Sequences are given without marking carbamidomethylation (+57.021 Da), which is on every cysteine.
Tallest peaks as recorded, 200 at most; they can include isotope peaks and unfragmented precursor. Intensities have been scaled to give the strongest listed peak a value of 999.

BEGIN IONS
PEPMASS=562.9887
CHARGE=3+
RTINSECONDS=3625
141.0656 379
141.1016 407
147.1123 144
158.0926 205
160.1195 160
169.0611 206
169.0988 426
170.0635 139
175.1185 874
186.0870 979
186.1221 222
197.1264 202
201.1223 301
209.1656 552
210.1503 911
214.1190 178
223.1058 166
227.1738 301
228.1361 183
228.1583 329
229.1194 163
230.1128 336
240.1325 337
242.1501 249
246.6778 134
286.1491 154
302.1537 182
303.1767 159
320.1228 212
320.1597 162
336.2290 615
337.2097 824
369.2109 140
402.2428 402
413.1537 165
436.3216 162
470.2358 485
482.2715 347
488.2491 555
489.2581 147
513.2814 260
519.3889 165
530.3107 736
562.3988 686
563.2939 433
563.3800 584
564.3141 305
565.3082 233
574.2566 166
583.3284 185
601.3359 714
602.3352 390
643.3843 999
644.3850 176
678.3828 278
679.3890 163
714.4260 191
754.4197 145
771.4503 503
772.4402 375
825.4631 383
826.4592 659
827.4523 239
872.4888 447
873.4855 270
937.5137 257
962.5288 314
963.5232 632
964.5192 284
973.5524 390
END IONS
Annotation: 175.1185 is y1 +R; 303.1767 is y2 +Q; 402.2428 is y3 +V; 530.3107 is y4 +Q; 643.3843 is y5 +L; 771.4503 is y6 +Q; 872.4888 is y7 +T; 973.5524 is y8 +T; 169.0988 is b2 +PA; 488.2491 is b5 +FTA; 601.3359 is b6 +L; 714.4260 is b7 +L; 158.0926 is y1-NH3; 286.1491 is y2-NH3; 513.2814 is y4-NH3; 754.4197 is y6-NH3; 470.2358 is b5-H2O; 583.3284 is b6-H2O; 141.1016 is a2; 320.1597 is AFT internal; 602.3352 is b6 isotope; 644.3850 is y5 isotope; 873.4855 is y7 isotope
Top hit: PAFTALLTTQLQVQR (firm, 99%)
PTMs: none
Formula: C76H127N21O22
Theoretical neutral mass: 1685.9465 Da
Cleavages seen: 11 of 14
Neutral mass: 1685.944 Da
Specificity: one end was not made by the enzyme
Order not shown by the fragments: P1-A2, F3-A5

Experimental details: Organism(s): Homo sapiens. The sample: material: spermatozoa; clinical group: healthy normozoospermic fertile. Proteins were subjected to digestion with trypsin. Spectra were acquired on Q Exactive HF.